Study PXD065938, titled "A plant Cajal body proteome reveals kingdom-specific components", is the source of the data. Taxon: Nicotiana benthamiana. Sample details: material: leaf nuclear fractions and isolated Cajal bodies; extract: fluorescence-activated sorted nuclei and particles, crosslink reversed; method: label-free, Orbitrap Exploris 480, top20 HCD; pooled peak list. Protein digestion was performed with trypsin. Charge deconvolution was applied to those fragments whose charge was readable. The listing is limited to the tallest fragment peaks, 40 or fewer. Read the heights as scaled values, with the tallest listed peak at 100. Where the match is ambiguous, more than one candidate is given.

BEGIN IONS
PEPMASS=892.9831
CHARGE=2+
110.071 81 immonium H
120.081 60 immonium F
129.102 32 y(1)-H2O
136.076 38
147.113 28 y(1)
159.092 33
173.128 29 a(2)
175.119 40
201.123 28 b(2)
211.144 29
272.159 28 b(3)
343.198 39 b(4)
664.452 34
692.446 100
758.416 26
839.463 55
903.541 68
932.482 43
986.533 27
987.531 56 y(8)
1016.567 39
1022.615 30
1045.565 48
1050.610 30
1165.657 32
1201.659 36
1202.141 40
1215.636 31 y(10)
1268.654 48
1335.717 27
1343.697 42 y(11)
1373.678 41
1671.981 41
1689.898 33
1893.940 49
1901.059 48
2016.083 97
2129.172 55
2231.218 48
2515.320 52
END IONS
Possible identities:
1. SIAAVQDLVISEFHQK: 90%
Calculated monoisotopic mass: 1783.9468 Da
Error: +2.7 ppm
Explained intensity: 26%
Bonds covered: 7 of 15
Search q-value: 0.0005
Protein: Nuclear pore complex protein Nup160a (NbNup160a, W6JPR1)
Position in protein: 216-231
Neutral mass: 1783.952 Da
Stretches of unproven order: S1-I2, D7-L8, V9-Q15